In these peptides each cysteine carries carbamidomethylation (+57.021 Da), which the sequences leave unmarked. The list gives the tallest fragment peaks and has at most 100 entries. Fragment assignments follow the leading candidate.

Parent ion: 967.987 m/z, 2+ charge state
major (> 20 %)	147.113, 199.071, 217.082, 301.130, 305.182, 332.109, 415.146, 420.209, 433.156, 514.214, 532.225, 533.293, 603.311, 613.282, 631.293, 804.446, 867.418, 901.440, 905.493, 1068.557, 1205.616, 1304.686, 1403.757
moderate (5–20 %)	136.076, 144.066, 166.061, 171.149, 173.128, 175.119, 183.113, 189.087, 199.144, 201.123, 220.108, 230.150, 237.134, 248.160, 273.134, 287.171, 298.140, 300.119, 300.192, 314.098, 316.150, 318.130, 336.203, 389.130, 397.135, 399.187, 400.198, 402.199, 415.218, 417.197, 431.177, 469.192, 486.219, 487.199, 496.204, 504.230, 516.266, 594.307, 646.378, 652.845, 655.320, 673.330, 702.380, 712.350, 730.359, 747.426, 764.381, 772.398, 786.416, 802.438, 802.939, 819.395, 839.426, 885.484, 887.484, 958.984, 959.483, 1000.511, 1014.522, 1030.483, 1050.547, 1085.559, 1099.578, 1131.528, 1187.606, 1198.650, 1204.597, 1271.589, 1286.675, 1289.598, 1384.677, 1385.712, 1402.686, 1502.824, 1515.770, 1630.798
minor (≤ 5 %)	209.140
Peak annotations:
y1 147.113
y2 248.160
y3 305.182
y4 420.209
y5 533.293
y6 646.378
y7 747.426
y8 804.446
y9 905.493
y10 1068.557
y11 1205.616
y11^2 603.311
y12 1304.686
y12^2 652.845
y13 1403.757
y13^2 702.380
y14 1502.824
y15^2 802.438
b2 217.082
b3 332.109
b4 433.156
b5 532.225
b6 631.293
b7 730.359
b8 867.418
b9 1030.483
b10 1131.528
b12 1289.598
b13 1402.686
b14 1515.770
b15 1630.798
y2-H2O 230.150
y3-H2O 287.171
y4-H2O 402.199
y5-NH3 516.266
y9-H2O 887.484
y10-H2O 1050.547
y11-H2O 1187.606
y11-H2O^2 594.307
y12-H2O 1286.675
b2-H2O 199.071
b3-H2O 314.098
b4-H2O 415.146
b5-H2O 514.214
b6-H2O 613.282
b7-H2O 712.350
b12-H2O 1271.589
b13-H2O 1384.677
a2 189.087
a5 504.230
a8 839.426
p-H2O^2 958.984
p-NH3^2 959.483
internal VV-CO 171.149
internal TV-CO 173.128
internal TV-H2O 183.113
internal VV 199.144
internal TV 201.123
internal VH-CO 209.140
internal VH 237.134
internal HY-CO 273.134
internal DTV-H2O 298.140
internal TDT-H2O 300.119
internal TVV 300.192
internal HY 301.130
internal DTV 316.150
internal TDT 318.130
internal VVH 336.203
internal VHY 400.198
internal DTVV 415.218
internal TDTV 417.197
imm(Y) 136.076
y15^2 13C 802.939
Rank 1: DTDTVVVHYTGTLIDGTK (prob. 0.99)
Share of listed intensity explained: 88% | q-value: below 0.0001 | Order not shown by the fragments: D1-T2

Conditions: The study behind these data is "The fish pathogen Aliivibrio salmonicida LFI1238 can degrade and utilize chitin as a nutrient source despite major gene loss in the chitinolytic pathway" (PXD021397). organism=Aliivibrio salmonicida LFI1238. The sample: strain: LFI1238; medium: minimal medium with 1% beta-chitin as sole carbon source; time: mid-exponential phase. Cleaved with trypsin. Instrument: Q Exactive (fragmentation by HCD).